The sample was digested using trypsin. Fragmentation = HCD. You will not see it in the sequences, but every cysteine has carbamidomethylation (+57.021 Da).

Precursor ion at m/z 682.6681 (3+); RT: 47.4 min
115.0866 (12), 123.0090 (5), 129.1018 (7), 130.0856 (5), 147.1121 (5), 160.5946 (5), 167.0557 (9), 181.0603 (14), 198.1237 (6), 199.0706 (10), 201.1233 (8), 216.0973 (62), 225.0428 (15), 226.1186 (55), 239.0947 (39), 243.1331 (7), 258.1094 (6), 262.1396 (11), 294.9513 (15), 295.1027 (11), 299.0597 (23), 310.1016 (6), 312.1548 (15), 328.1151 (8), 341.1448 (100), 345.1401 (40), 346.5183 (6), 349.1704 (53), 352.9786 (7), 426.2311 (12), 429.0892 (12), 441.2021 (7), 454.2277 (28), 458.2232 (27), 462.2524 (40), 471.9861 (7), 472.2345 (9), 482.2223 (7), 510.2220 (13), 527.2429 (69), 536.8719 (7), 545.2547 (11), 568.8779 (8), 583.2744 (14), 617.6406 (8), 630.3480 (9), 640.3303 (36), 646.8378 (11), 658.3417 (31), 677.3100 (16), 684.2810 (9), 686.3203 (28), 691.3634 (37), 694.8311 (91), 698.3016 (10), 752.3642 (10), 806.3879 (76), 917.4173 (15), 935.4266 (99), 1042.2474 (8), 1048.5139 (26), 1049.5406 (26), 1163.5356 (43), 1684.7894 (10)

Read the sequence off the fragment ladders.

Precursor m/z 682.6681, charge 3+, neutral mass 2044.982 Da.

y series, reading in from the C-terminus, initial value water plus a proton (19.018):
y1 147.1121: +128.0943 = K
y2 262.1396: +115.0275 = D
y3 349.1704: +87.0308 = S
y4 462.2524: +113.0820 = L/I
y6 691.3634: +229.1110 = possibly Q + T
y7 806.3879: +115.0245 = D
y8 935.4266: +129.0387 = E
y9 1048.5139: +113.0873 = L/I
y10 1163.5356: +115.0217 = D
Remaining mass between the last y ion and MH+: 882.45 = an unassigned stretch

Starting from a proton (1.007), the b series reads from the N-terminus:
b2 216.0973: +215.0900 = possibly N + T, or Q + S
b3 345.1401: +129.0428 = E
b4 458.2232: +113.0831 = L/I
b5 545.2547: +87.0315 = S
b6 658.3417: +113.0870 = L/I

b 658.3417 plus y 1163.5356 differs from the neutral mass plus two protons by 225.12 = possibly P + Q

Result: [215.0900]ELSL[225.12]DLED[229.1110]LSDK, incomplete where a mass is shown. L = Leu or Ile.

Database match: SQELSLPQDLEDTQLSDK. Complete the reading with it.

SQ accounts for the 215.0900 gap (calc. 215.091).
PQ accounts for the 225.12 gap (calc. 225.111).
TQ accounts for the 229.1110 gap (calc. 229.106).
Its calculated mass is 2044.980 Da, and the precursor gives 2044.982.

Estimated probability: 0.99
Assignments: 129.1018 [y1-H2O] | 130.0856 [y1-NH3] | 147.1121 [y1] | 198.1237 [int PQ-CO] | 199.0706 [b2-NH3] | 201.1233 [int LS] | 216.0973 [b2] | 226.1186 [int PQ] | 243.1331 [int EL] | 258.1094 [int QE] | 262.1396 [y2] | 328.1151 [b3-NH3] | 341.1448 [int PQD] | 345.1401 [b3] | 349.1704 [y3] | 426.2311 [int SLPQ] | 441.2021 [b4-NH3] | 454.2277 [int LPQD] | 458.2232 [b4] | 462.2524 [y4] | 527.2429 [b5-H2O] | 545.2547 [b5] | 583.2744 [int PQDLE] | 630.3480 [a6] | 640.3303 [b6-H2O] | 658.3417 [b6] | 686.3203 [y12-NH3++] | 691.3634 [y6] | 694.8311 [y12++] | 698.3016 [int PQDLED] | 806.3879 [y7] | 917.4173 [y8-H2O] | 935.4266 [y8] | 1048.5139 [y9] | 1163.5356 [y10]